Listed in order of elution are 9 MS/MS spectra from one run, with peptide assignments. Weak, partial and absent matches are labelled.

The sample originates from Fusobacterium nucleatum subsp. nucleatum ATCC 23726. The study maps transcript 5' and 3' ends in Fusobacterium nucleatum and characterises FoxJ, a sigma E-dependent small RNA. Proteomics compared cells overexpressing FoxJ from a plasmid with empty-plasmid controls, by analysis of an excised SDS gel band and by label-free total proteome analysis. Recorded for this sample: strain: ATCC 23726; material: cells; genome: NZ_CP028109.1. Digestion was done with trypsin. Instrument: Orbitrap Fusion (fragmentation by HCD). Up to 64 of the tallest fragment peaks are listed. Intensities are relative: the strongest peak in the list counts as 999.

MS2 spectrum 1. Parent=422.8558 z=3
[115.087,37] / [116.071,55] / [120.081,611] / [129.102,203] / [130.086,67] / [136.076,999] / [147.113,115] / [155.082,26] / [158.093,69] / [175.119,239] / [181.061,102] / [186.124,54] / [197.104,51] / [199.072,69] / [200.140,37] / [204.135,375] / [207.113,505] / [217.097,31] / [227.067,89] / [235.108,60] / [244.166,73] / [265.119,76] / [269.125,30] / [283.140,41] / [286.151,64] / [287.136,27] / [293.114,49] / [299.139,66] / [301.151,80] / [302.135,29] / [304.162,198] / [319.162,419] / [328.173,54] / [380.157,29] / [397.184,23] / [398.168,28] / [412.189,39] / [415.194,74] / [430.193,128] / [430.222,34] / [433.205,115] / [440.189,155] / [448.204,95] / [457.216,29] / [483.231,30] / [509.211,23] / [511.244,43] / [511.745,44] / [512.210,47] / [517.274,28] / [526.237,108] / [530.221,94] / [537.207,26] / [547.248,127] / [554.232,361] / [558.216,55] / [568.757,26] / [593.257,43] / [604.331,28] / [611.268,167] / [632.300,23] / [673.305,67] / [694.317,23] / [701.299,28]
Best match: EDGRNFNEER at M+1 (prob. 0.99)
Fragment assignments:
ion	m/z
y1	175.119
y2	304.162
y3	433.205
y4	547.248
y5	694.317
y8^2+	511.244
y9^2+	568.757
y1-NH3	158.093
y2-H2O	286.151
y2-NH3	287.136
y3-H2O	415.194
y4-NH3	530.221
y4-H2O^2+	265.119
b2-H2O	227.067
b4-H2O	440.189
b5-H2O	554.232
b6-H2O	701.299
int(GRN)	328.173
immonium F	120.081
y8^2+ iso1	511.745

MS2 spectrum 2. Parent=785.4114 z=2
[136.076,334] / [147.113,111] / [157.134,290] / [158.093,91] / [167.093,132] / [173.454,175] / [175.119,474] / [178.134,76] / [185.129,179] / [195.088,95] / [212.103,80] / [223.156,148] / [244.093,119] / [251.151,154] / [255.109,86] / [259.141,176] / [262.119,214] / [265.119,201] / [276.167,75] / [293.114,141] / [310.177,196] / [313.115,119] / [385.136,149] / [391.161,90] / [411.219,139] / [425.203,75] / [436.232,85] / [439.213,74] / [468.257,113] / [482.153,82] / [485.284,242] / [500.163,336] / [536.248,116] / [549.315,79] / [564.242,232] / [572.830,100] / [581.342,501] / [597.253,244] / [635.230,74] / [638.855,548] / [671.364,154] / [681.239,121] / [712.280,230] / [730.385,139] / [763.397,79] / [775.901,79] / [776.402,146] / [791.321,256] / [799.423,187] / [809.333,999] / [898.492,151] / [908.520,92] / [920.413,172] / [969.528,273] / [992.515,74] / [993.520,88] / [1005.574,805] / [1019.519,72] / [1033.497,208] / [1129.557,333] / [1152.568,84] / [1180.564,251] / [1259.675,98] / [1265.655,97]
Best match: YEDRPSTALFITR at M+1 (prob. 0.99)
Fragment assignments:
ion	m/z
y1	175.119
y2	276.167
y8	908.520
y9	1005.574
y10^2+	581.342
y11^2+	638.855
b2	293.114
b4	564.242
b8	920.413
b9	1033.497
b10	1180.564
y1-NH3	158.093
y2-NH3	259.141
y10-NH3^2+	572.830
y11-NH3	1259.675
a2	265.119
a4	536.248
a10	1152.568
p-H2O^2+	775.901
p-NH3^2+	776.402
immonium Y	136.076

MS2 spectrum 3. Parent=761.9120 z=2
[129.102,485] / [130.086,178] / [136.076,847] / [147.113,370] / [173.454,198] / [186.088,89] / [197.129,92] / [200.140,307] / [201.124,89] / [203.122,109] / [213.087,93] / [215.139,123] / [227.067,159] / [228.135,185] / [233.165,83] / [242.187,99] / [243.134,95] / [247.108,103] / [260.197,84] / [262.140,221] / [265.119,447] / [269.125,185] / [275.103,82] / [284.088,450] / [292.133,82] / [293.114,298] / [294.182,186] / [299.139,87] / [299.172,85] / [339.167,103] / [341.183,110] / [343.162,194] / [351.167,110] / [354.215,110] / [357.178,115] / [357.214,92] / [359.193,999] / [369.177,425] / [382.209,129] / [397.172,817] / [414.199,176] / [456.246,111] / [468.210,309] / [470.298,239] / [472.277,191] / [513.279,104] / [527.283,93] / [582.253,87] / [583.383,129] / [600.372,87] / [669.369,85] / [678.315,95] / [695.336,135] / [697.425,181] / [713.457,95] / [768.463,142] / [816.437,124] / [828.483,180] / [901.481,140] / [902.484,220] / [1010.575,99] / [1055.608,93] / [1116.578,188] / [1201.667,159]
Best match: EN[Ammonia-loss]GLANIDIKIPDK (prob. 0.70); anything else (prob. 0.30)
Fragment assignments:
ion	m/z
y1	147.113
y2	262.140
y3	359.193
y4	472.277
y5	600.372
y6	713.457
y7	828.483
y9	1055.608
b2	227.067
b3	284.088
b4	397.172
b5	468.210
b6	582.253
b7	695.336
y1-H2O	129.102
y1-NH3	130.086
y3-H2O	341.183
b7-NH3	678.315
a4	369.177
int(LAN)	299.172
int(N[Ammonia-loss]GLA)	339.167
int(NID)	343.162
int(DIK)	357.214
int(ANID)	414.199
int(NIDI)	456.246
int(IDIK)	470.298

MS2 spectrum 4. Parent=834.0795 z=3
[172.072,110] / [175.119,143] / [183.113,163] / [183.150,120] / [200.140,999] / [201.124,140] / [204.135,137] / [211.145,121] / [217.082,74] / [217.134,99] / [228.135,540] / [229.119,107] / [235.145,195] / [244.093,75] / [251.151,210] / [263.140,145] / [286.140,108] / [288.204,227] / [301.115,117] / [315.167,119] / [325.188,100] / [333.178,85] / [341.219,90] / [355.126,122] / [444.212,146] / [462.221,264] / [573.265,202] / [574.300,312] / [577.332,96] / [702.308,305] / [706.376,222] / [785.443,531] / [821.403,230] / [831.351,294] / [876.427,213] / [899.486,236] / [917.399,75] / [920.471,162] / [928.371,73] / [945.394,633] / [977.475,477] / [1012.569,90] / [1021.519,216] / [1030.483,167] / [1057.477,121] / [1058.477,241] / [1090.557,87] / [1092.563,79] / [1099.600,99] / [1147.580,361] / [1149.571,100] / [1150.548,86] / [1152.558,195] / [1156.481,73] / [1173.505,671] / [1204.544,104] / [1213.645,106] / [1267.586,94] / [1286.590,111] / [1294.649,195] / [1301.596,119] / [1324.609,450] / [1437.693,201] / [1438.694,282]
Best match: RAESEEENIDLNSLNPLIEEGK at M+1 (prob. 0.99)
Fragment assignments:
ion	m/z
y2	204.135
y3	333.178
y4	462.221
y7	785.443
y8	899.486
y9	1012.569
y10	1099.600
y11	1213.645
b5	573.265
b6	702.308
b7	831.351
b8	945.394
b9	1058.477
b10	1173.505
b11	1286.590
y3-H2O	315.167
y4-H2O	444.212
b8-NH3	928.371
b10-NH3	1156.481
a8	917.399
a9	1030.483
int(LNP)	325.188

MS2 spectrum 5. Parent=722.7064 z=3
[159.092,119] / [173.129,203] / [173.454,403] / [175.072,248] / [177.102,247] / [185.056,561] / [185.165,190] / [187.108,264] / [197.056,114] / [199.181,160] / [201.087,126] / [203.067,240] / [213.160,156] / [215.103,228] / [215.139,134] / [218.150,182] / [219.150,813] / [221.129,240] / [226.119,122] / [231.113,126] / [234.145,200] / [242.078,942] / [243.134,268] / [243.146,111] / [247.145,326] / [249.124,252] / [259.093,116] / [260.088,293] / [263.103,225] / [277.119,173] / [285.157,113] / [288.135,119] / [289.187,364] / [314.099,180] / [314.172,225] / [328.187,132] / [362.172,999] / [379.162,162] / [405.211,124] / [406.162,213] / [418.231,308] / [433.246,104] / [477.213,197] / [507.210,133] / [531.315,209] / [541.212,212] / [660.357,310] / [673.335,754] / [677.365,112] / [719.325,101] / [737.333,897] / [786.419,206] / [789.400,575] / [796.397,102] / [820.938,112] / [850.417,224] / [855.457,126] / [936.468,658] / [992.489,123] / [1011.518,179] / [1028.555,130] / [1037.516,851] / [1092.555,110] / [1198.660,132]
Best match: VFDVIEAEGLNKLPVC[Carbamidomethyl]M[Oxidation]SK at M+1 (prob. 0.90)
Fragment assignments:
ion	m/z
y2	234.145
y4	541.212
y6	737.333
y7	850.417
y9	1092.555
y14^2+	796.397
b2	247.145
b3	362.172
y4-CH4SO	477.213
y6-CH4SO	673.335
y6-H2O	719.325
y7-CH4SO	786.419
y9-CH4SO	1028.555
y11-CH4SO	1198.660
a2	219.150
int(GLN)	285.157
int(IEA)	314.172
int(DVI)	328.187

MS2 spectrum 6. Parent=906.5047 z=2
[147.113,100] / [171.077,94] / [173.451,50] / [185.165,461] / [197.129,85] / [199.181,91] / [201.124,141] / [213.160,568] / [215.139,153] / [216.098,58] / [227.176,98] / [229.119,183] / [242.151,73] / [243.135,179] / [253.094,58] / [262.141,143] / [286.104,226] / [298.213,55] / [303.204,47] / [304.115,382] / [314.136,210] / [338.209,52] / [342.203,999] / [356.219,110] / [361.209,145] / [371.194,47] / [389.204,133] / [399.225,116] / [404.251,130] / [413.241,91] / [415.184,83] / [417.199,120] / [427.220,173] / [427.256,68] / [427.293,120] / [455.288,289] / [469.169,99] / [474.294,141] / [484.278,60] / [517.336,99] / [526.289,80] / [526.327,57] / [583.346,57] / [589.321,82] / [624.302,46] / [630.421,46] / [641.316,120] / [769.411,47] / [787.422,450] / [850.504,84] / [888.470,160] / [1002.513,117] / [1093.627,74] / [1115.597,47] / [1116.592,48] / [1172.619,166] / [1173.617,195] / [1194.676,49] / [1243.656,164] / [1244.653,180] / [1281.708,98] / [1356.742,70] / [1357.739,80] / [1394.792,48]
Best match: LVEIIAGLNTPTDIVDK at M+1 (prob. 0.70); anything else (prob. 0.30)
Fragment assignments:
ion	m/z
y1	147.113
y2	262.141
y3	361.209
y4	474.294
y5	589.321
y7	787.422
y8	888.470
y9	1002.513
y10	1115.597
y11	1172.619
y12	1243.656
y13	1356.742
b2	213.160
b3	342.203
b4	455.288
y7-H2O	769.411
a2	185.165
a4	427.293
int(II-CO)	199.181
int(VE-CO)	201.124
int(EI-CO)	215.139
int(NT)	216.098
int(II)	227.176
int(VE)	229.119
int(IAG)	242.151
int(EI)	243.135
int(IIA)	298.213
int(PTD)	314.136
int(EII-H2O)	338.209
int(EII)	356.219
int(TPTD)	415.184
int(PTDI)	427.220
int(EIIA)	427.256
int(PTDIV)	526.289
int(PTDIVD)	641.316
y10 iso1	1116.592
y11 iso1	1173.617
y12 iso1	1244.653
y13 iso1	1357.739

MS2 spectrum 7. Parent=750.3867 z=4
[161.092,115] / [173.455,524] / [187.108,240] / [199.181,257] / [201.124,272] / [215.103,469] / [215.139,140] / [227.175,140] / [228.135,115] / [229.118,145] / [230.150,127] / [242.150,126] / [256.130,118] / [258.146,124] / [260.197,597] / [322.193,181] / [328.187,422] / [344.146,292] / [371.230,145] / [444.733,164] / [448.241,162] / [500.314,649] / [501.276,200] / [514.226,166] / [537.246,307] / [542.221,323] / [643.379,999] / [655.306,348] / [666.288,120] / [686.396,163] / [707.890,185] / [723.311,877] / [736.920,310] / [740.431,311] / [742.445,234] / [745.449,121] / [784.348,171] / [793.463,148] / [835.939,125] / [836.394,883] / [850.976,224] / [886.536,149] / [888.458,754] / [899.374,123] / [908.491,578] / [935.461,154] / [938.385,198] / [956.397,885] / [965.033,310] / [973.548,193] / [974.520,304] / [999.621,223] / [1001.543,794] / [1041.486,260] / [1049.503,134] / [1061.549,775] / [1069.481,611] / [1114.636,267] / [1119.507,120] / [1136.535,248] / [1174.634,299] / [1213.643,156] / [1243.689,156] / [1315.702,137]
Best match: TSESHIEDGIIDDITKEDLREIVELK at M+1 (prob. 0.99)
Fragment assignments:
ion	m/z
y2	260.197
y7	886.536
y8	999.621
y8^2+	500.314
y10	1243.689
y11^2+	686.396
y12^2+	736.920
y13^2+	793.463
y14^2+	850.976
y15^2+	908.491
y16^2+	965.033
b5	542.221
b6	655.306
b7	784.348
b8	899.374
b9	956.397
b10	1069.481
y3-H2O	371.230
b9-H2O	938.385
a2	161.092
a5	514.226
a10	1041.486
int(IDD)	344.146

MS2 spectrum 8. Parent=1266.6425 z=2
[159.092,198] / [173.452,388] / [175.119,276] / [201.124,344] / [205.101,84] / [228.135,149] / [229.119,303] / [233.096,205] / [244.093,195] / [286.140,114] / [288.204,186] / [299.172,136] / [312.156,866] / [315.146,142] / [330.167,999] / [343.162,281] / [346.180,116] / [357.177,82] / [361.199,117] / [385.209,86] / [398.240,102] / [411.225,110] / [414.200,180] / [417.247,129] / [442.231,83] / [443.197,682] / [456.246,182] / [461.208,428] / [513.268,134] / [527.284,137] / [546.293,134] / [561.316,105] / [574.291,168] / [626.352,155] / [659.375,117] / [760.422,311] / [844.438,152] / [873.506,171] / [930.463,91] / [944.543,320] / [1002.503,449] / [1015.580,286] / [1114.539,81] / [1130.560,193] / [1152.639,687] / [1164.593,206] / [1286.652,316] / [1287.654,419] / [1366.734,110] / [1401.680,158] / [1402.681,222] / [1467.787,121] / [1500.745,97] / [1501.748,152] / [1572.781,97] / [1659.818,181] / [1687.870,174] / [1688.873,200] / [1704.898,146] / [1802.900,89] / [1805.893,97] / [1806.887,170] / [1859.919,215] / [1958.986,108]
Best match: DITMIVGN[Deamidated]GYTVDHAAITLEELR (prob. 0.99)
Fragment assignments:
ion	m/z
y1	175.119
y2	288.204
y3	417.247
y4	546.293
y5	659.375
y6	760.422
y7	873.506
y8	944.543
y9	1015.580
y10	1152.639
y12	1366.734
y13	1467.787
y15	1687.870
y15^2+	844.438
y16	1802.900
y17	1859.919
y17^2+	930.463
y18	1958.986
b2	229.119
b3	330.167
b4	461.208
b5	574.291
b3-H2O	312.156
b4-H2O	443.197
a2	201.124
int(TM-CO)	205.101
int(TM)	233.096
int(ITM)	346.180
int(IVGN[Deamidated])	385.209
y15 iso1	1688.873

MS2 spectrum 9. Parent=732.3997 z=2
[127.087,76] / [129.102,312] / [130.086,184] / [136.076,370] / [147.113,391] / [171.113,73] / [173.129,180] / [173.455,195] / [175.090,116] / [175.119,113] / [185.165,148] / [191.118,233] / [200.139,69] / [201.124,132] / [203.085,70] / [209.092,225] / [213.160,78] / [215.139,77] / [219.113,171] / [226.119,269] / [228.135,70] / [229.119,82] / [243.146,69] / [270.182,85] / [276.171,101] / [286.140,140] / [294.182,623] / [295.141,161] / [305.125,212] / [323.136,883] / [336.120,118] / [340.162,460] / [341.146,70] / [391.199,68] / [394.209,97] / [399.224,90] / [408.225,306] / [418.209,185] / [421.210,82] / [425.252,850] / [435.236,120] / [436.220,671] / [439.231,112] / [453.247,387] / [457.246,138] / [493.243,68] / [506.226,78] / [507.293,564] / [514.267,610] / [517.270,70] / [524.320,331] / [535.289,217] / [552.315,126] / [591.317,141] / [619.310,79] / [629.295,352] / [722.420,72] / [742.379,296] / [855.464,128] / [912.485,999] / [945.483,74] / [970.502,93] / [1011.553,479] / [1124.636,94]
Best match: KN[Ammonia-loss]NLVGLLDGYFK (prob. 0.35); KNN[Ammonia-loss]LVGLLDGYFK (prob. 0.30); anything else (prob. 0.35)
Too few site-determining ions to place the modification firmly.
Fragment assignments, taking the likeliest candidate:
ion	m/z
y1	147.113
y2	294.182
y3	457.246
y4	514.267
y5	629.295
y6	742.379
y7	855.464
y8	912.485
y9	1011.553
y10	1124.636
b2	226.119
b3	340.162
b4	453.247
b5	552.315
b7	722.420
y1-H2O	129.102
y1-NH3	130.086
y2-H2O	276.171
b2-NH3	209.092
b3-NH3	323.136
b4-H2O	435.236
b4-NH3	436.220
b5-NH3	535.289
a4	425.252
a5	524.320
int(GL)	171.113
int(LV-CO)	185.165
int(NL-CO)	200.139
int(LD-CO)	201.124
int(LV)	213.160
int(NL)	228.135
int(LD)	229.119
int(LVG)	270.182
int(LDG)	286.140
int(DGY)	336.120
int(GLLD)	399.224
immonium Y	136.076